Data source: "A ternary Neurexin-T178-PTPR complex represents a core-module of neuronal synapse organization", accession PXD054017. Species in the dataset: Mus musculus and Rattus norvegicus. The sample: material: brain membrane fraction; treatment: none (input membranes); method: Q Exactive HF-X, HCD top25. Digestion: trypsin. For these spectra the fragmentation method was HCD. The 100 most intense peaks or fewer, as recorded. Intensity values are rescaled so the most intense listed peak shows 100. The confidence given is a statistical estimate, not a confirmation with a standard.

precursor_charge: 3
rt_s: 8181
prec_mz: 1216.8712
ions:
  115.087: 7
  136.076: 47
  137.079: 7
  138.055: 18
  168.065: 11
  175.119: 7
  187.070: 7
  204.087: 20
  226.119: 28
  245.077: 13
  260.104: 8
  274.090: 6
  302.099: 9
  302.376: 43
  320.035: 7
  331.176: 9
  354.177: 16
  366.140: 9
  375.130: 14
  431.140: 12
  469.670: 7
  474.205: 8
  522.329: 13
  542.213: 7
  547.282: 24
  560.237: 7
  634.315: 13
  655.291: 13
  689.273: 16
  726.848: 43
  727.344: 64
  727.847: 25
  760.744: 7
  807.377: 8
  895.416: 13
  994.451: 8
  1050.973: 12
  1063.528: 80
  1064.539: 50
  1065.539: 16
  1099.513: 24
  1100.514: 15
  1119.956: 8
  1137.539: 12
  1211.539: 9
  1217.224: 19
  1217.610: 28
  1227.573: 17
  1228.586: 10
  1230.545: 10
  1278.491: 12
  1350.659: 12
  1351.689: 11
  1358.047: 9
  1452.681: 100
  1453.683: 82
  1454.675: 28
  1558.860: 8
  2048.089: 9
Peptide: ALMDEEDMEDVVDADEYLIPQQGFFNSPSTSR (prob. 90%)
PTMs: none
Chemical formula: C156H234N38O59S2
Mass error: -0.1 ppm
Share of listed intensity explained: 51%
Cleavages seen: 10 of 31
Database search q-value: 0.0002
Protein match: Epidermal growth factor receptor (Egfr, Q01279)
Position in protein: 1002-1033
Organism: Mus musculus
Peak annotations: 136.08 -> imm Y; 137.08 -> imm Y isotope; 175.12 -> y(1); 302.10 -> DAD internal; 354.18 -> PQQ internal; 431.14 -> DADE internal; 547.28 -> y(5); 560.24 -> b(5); 634.32 -> y(6); 689.27 -> b(6); 726.85 -> y(13)++; 727.34 -> y(13)++ isotope; 727.85 -> y(13)++ 2nd isotope; 895.42 -> y(8); 1099.51 -> y(10); 1100.51 -> y(10) isotope; 1227.57 -> y(11); 1228.59 -> y(11) isotope; 1278.49 -> b(11); 1452.68 -> y(13); 1453.68 -> y(13) isotope; 1454.68 -> y(13) 2nd isotope